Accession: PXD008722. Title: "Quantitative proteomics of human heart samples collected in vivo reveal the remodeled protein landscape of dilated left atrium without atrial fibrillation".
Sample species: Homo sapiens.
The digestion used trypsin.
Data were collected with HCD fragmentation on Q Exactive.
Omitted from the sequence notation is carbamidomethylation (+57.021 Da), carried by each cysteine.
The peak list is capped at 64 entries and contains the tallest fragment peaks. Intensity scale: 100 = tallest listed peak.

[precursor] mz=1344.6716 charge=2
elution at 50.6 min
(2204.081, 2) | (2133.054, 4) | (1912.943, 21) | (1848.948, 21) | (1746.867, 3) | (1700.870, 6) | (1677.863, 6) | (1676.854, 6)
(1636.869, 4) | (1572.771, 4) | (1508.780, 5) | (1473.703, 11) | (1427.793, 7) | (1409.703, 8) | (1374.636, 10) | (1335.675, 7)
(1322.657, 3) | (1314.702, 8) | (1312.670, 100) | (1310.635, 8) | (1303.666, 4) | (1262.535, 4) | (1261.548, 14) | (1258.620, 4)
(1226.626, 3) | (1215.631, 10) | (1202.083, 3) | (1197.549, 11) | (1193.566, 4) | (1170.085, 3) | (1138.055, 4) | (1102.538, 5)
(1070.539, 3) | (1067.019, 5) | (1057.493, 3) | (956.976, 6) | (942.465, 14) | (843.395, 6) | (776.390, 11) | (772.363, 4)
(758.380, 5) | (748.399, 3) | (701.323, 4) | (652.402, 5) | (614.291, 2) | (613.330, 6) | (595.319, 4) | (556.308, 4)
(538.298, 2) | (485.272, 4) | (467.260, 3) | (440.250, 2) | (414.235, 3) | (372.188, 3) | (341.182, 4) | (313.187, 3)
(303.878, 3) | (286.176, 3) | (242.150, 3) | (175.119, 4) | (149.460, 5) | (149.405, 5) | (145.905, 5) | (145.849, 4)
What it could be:
#1 TAIQAAGYPDKVVIGM(+15.99)DVAASEFYR [0.99]
Molecular formula: C120H186N30O38S
Calculated monoisotopic mass: 2687.3265 Da
Explained intensity: 88%
Taxon: Homo sapiens
Labelled peaks:
| m/z | ion |
|---|---|
| 175.12 | y1 |
| 242.15 | int. IQ |
| 286.18 | b3 |
| 313.19 | int. AIQ |
| 341.18 | int. PDK |
| 414.24 | b4 |
| 440.25 | int. PDKV |
| 467.26 | b5-H2O |
| 485.27 | b5 |
| 538.30 | b6-H2O |
| 556.31 | b6 |
| 595.32 | b7-H2O |
| 613.33 | b7 |
| 614.29 | y4 |
| 652.40 | int. PDKVVI |
| 701.32 | y5 |
| 748.40 | a8 |
| 758.38 | b8-H2O |
| 772.36 | y6 |
| 776.39 | b8 |
| 843.40 | y7 |
| 942.47 | y8 |
| 956.98 | y17++ |
| 1057.49 | y9 |
| 1067.02 | y19++ |
| 1102.54 | b22++ |
| 1138.06 | y21++ |
| 1170.09 | y22-CH4SO++ |
| 1193.57 | y22-NH3++ |
| 1197.55 | y11-CH4SO |
| 1202.08 | y22++ |
| 1215.63 | b12 |
| 1226.63 | y23-CH4SO++ |
| 1258.62 | y23++ |
| 1261.55 | y11 |
| 1310.64 | y12-CH4SO |
| 1312.67 | precursor-CH4SO++ |
| 1314.70 | b13 |
| 1335.68 | precursor-H2O++ |
| 1374.64 | y12 |
| 1409.70 | y13-CH4SO |
| 1427.79 | b14 |
| 1473.70 | y13 |
| 1508.78 | y14-CH4SO |
| 1572.77 | y14 |
| 1636.87 | y15-CH4SO |
| 1700.87 | y15 |
| 1746.87 | b17 |
| 1848.95 | y17-CH4SO |
| 1912.94 | y17 |
| 2204.08 | b22 |